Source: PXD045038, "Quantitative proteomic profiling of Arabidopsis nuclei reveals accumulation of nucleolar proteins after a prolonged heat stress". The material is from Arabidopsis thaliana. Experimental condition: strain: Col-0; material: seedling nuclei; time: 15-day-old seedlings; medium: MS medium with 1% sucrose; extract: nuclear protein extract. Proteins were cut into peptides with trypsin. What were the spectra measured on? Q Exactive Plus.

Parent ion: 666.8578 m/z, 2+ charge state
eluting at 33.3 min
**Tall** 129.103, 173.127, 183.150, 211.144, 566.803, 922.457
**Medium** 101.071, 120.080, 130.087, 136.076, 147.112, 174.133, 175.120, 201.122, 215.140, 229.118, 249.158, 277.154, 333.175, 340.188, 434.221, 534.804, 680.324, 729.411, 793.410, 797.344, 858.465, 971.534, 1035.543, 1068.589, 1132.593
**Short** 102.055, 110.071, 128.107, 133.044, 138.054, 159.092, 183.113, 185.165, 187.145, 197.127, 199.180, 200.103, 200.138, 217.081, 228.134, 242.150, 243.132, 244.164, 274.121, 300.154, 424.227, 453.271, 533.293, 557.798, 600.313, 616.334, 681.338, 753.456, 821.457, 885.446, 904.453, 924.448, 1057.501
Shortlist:
* TVPLEIM[+15.9949]VTGEK 99%
Modified residues: oxidation on M7
Formula: C58H101N13O20S
Calculated monoisotopic mass: 1331.7007 Da
Explained intensity: 72%
Bond coverage: 10 of 11
Measured neutral mass: 1331.701 Da
Ion assignments: a2 at 173.13 | internal PL-CO at 183.15 | y10++ at 566.80 | y8 at 922.46 | internal PL at 211.14 | y1-H2O at 129.10 | internal PLE at 340.19 | b2 at 201.12 | y10 at 1132.59 | y9 at 1035.54 | y1 at 147.11 | y10-CH4SO at 1068.59 | y7 at 793.41 | y6 at 680.32 | y4 at 434.22 | y1-NH3 at 130.09 | y9-CH4SO at 971.53 | y3 at 333.18 | y7-CH4SO at 729.41 | a2 M+1 at 174.13 | internal LE-CO at 215.14 | y11++ at 616.33 | y5 at 533.29 | internal LE at 243.13 | internal PLEI at 453.27 | imm(E) at 102.06 | internal VP at 197.13 | b2-H2O at 183.11 | y8-H2O at 904.45 | y10-H2O++ at 557.80